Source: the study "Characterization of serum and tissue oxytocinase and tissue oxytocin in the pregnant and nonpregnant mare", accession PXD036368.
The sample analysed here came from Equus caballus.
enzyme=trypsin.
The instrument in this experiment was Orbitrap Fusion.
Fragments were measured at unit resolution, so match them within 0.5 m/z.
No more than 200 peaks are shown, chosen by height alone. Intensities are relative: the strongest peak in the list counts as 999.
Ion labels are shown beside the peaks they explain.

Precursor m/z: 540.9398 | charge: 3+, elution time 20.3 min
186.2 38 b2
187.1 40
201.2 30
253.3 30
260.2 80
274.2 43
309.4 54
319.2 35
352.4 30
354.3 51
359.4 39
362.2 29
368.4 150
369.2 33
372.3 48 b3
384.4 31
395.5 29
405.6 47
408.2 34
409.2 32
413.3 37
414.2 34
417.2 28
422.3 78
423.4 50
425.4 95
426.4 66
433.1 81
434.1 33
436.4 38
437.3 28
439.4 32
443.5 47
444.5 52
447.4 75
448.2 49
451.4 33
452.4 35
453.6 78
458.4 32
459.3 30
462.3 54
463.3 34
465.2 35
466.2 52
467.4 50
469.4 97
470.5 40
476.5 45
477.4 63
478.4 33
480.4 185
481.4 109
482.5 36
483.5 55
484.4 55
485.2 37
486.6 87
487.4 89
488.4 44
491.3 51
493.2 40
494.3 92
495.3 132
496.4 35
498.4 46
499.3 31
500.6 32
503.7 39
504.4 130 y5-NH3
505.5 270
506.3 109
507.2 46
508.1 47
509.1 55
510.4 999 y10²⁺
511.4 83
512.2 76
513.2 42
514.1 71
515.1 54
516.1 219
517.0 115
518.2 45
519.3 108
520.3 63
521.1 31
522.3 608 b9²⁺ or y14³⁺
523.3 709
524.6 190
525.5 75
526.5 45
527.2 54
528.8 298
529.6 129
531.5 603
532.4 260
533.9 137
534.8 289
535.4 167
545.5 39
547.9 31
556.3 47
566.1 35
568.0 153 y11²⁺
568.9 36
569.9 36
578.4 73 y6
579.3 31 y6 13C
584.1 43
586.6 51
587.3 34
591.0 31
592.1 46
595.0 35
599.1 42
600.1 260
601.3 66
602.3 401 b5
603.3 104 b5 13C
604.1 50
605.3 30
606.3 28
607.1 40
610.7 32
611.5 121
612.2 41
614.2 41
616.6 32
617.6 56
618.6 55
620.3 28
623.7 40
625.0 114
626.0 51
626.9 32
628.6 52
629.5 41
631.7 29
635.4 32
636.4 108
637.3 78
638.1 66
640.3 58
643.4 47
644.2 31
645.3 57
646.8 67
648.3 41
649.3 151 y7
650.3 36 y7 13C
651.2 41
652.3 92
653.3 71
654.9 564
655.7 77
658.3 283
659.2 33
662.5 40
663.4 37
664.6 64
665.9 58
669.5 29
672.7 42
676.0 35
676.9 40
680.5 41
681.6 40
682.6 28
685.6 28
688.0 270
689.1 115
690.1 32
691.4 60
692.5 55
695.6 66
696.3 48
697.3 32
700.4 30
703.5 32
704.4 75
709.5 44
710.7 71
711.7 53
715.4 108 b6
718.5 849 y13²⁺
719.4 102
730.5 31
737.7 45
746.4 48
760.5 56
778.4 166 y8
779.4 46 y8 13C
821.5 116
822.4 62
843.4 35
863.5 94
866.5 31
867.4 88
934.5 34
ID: GKWDDLKEAGVSGMK
Conf.: 99%
Modified residues: none | Elemental formula: C70H113N19O23S | Monoisotopic mass: 1619.7977 Da | Bonds covered: 8 of 14 | Measured neutral mass: 1619.798 Da | Order not shown by the fragments: G1-K2, G10-K15